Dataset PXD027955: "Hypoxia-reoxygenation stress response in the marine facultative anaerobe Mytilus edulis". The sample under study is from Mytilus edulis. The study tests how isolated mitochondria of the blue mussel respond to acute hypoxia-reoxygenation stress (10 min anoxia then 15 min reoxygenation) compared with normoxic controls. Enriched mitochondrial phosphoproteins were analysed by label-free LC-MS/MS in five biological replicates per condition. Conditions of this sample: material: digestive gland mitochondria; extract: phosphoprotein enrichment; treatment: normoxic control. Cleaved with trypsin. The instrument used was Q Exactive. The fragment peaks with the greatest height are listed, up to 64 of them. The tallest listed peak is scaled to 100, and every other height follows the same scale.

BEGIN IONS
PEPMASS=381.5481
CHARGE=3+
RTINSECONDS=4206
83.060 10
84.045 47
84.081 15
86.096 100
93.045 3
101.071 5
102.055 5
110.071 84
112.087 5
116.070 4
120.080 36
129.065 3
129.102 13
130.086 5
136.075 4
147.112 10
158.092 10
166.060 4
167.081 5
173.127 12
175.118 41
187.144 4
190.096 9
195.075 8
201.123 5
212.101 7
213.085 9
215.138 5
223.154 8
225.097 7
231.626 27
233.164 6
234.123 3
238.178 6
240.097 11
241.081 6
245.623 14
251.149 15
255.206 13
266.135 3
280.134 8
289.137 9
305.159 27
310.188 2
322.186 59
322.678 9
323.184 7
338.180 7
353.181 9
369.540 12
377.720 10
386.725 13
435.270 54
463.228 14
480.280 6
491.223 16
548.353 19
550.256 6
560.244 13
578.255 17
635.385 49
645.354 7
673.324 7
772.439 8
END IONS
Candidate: QELHSLIFR, probability 0.99
Elemental formula: C52H83N15O14 | Error: -1.7 ppm | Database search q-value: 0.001
Peaks accounted for: immonium E-H2O 84.045 | immonium L/I 86.096 | a1 101.071 | immonium E 102.055 | immonium H 110.071 | immonium R-NH3 112.087 | immonium F 120.080 | y1-NH3 158.092 | int(SL-CO) 173.127 | y1 175.118 | int(SL) 201.123 | int(LH-CO) 223.154 | int(HS) 225.097 | b2-H2O 240.097 | b2-NH3 241.081 | b4-H2O++ 245.623 | int(LH) 251.149 | b5-H2O++ 289.137 | y2-NH3 305.159 | y2 322.186 | int(LHS) 338.180 | b3-H2O 353.181 | y6-H2O++ 377.720 | y6++ 386.725 | y3 435.270 | b4-NH3 491.223 | y4 548.353 | b5-NH3 578.255 | y5 635.385 | y6 772.439